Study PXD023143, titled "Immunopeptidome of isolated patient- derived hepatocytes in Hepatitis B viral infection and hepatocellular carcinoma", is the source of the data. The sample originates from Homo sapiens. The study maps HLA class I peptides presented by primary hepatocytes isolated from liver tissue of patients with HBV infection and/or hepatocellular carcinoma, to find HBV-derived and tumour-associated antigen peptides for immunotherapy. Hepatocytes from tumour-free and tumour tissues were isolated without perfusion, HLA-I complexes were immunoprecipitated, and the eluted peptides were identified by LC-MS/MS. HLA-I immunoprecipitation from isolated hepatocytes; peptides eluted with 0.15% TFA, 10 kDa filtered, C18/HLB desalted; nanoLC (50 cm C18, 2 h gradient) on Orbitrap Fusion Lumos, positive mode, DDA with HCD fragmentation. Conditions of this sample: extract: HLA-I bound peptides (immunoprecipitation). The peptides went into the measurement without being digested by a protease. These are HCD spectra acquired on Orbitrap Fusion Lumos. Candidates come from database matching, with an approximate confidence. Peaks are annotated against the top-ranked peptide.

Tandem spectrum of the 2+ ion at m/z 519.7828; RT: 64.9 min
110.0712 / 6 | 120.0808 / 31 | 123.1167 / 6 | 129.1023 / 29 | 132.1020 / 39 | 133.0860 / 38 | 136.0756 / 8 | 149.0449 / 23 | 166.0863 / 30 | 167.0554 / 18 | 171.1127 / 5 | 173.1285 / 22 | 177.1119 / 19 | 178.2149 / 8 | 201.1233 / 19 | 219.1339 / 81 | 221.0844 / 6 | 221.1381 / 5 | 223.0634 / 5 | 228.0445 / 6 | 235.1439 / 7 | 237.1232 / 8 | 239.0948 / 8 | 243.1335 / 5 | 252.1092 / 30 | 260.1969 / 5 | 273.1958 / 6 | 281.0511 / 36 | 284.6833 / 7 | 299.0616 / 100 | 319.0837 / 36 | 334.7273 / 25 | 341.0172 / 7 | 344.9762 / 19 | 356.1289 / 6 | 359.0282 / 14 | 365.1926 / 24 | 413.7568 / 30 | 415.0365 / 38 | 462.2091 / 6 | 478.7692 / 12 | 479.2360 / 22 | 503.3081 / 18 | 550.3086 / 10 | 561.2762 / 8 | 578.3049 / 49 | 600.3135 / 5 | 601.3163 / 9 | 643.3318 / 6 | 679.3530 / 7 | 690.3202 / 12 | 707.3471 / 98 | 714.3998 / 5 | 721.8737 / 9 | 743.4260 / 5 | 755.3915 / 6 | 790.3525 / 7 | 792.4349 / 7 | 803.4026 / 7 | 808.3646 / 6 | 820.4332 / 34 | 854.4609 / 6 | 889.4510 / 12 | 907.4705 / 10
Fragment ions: 132.1020 [y1], 219.1339 [y2], 252.1092 [b2], 365.1926 [b3], 479.2360 [b4], 578.3049 [b5], 707.3471 [b6], 820.4332 [b7], 907.4705 [b8], 201.1233 [y2-H2O], 462.2091 [b4-NH3], 561.2762 [b5-NH3], 690.3202 [b6-NH3], 803.4026 [b7-NH3], 889.4510 [b8-H2O], 550.3086 [a5], 679.3530 [a6], 792.4349 [a7], 110.0712 [H immonium]
Leading candidate: NHINVELSL (almost certain)
Mods: none
Formula: C45H75N13O15
Precursor mass error: +0.5 ppm
Backbone bonds with an ion: 7 of 8
Source protein: Large ribosomal subunit protein uL6 (RPL9, P32969)
Order not fixed by the main ion series: N1-H2